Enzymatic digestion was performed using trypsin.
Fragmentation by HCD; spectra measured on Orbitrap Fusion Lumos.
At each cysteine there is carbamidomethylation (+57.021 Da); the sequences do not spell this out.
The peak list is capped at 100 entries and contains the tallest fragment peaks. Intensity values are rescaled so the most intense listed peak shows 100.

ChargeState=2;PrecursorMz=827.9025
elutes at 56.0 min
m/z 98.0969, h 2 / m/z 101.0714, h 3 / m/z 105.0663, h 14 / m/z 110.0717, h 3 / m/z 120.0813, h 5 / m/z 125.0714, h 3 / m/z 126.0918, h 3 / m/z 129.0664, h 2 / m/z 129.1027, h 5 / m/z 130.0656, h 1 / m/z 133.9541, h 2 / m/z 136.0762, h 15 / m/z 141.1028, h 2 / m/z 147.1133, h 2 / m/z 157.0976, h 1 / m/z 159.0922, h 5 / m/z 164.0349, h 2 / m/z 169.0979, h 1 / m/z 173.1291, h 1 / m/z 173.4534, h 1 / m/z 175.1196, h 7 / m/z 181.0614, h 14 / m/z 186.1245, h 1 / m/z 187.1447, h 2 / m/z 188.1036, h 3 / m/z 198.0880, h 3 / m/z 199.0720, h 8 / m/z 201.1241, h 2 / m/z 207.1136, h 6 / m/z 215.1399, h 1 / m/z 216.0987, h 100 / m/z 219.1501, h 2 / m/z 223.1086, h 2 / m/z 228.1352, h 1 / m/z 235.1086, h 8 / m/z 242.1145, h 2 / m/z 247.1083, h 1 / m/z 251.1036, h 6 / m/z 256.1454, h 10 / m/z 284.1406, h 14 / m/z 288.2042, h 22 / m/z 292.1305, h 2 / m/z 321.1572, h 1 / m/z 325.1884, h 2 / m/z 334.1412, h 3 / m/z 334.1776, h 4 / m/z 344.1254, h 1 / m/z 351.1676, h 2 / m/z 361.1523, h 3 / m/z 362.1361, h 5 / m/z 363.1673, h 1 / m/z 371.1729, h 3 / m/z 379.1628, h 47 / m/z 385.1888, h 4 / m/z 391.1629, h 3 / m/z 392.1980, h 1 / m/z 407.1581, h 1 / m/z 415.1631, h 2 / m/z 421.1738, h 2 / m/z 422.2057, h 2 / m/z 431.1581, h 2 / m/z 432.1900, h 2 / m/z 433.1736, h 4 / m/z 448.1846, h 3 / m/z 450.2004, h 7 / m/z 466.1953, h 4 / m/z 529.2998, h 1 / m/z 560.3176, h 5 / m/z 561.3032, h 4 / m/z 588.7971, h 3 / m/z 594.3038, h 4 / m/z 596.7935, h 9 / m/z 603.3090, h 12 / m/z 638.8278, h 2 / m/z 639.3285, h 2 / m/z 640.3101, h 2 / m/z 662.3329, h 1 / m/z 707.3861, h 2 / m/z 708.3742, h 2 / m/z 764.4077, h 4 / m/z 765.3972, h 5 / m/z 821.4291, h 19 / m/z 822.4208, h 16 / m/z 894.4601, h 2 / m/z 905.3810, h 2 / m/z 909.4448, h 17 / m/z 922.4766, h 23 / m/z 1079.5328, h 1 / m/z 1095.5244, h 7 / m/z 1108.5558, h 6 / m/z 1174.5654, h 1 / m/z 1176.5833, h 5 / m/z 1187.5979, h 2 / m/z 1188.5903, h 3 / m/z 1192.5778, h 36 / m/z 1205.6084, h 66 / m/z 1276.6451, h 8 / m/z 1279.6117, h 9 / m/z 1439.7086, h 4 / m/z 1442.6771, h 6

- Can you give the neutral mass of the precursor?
  1653.790 Da, i.e. (m/z − 1.00728) × 2.

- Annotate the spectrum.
  m/z 216.0987: b2
m/z 1205.6084: y11
m/z 379.1628: b3
m/z 922.4766: y9
m/z 288.2042: y2
m/z 821.4291: y8
m/z 136.0762: Y immonium
m/z 284.1406: internal-PW
m/z 603.3090: y11++
m/z 256.1454: internal-PW-CO
m/z 199.0720: b2-NH3
m/z 1276.6451: y12
m/z 235.1086: internal-YA
m/z 175.1196: y1
m/z 450.2004: b4
m/z 1108.5558: y10
m/z 207.1136: internal-YA-CO
m/z 120.0813: F immonium
m/z 159.0922: W immonium
m/z 560.3176: y5
m/z 362.1361: b3-NH3
m/z 594.3038: y11-H2O++
m/z 1439.7086: y13
m/z 764.4077: y7
m/z 433.1736: b4-NH3
m/z 385.1888: internal-PWT
m/z 361.1523: b3-H2O
m/z 188.1036: a2
m/z 198.0880: b2-H2O
m/z 1188.5903: y11-NH3
m/z 101.0714: Q immonium
m/z 432.1900: b4-H2O
m/z 707.3861: y6
m/z 639.3285: y12++ isotope
m/z 638.8278: y12++
m/z 351.1676: a3
m/z 292.1305: internal-QY
m/z 422.2057: a4
m/z 1187.5979: y11-H2O
m/z 141.1028: internal-AP-CO
m/z 169.0979: internal-AP
m/z 363.1673: internal-QYA
m/z 228.1352: internal-NL

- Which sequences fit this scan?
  {"SQYAPWTGGFGTNLR": "99%"}

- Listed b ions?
  b2, b3 and b4.